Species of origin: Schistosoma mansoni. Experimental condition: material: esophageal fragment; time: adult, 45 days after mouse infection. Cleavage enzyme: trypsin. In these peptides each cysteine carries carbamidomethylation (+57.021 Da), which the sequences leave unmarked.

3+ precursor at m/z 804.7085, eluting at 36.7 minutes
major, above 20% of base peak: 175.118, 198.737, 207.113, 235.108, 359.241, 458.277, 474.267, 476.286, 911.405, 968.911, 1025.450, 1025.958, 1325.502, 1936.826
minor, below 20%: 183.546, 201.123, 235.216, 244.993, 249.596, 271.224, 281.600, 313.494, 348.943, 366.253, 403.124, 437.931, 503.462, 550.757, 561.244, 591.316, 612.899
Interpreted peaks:
mz,ion
175.118,y1
359.241,y3
474.267,y4
561.244,y9²⁺
911.405,y16²⁺
1936.826,y17
968.911,y17²⁺
1025.450,y18²⁺
235.108,b2
476.286,b4
591.316,b5
458.277,b4-H2O
207.113,a2
Peptide matches:
* SFKLDSTPANETECSRDDALR: 90%
Modified residues: only the fixed ones
Theoretical neutral mass: 2411.1023 Da
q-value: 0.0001
Neutral mass: 2411.104 Da
Residues the ladder does not order: S1-F2, S6-T12, E13-D17, A19-L20